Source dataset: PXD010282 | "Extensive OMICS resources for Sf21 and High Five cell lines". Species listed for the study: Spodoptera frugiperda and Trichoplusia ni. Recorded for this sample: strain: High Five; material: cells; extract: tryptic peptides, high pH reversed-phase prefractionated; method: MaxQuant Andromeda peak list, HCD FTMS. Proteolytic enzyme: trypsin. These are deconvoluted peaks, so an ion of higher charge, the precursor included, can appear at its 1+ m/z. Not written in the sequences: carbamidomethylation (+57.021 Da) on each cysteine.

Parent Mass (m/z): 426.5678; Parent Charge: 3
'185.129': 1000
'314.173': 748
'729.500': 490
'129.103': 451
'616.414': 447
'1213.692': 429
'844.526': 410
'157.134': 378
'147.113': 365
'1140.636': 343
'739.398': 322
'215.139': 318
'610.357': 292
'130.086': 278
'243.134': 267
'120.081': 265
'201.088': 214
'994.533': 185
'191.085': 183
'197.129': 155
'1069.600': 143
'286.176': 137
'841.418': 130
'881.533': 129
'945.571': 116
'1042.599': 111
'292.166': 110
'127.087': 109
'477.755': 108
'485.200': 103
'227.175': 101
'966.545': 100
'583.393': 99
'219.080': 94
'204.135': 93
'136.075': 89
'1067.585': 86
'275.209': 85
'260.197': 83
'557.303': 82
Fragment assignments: 147.113 y_1, 260.197 y_2, 616.414 y_5, 729.500 y_6, 844.526 y_7, 945.571 y_8, 219.080 b_2, 129.103 y_1-H2O, 130.086 y_1-NH3, 1042.599 y_9-NH3, 485.200 b_5-CH4SO, 841.418 b_8-CH4SO, 1067.585 b_10-CH4SO, 191.085 a_2
Match: M[Oxidation]ANTDLSRLLK (confidence 99%)
PTMs: oxidation on M1
Mass error: +0.5 ppm
Matched intensity: 35%
Cleavages seen: 7 of 10
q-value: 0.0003
Stretches of unproven order: M1-A2, S7-L9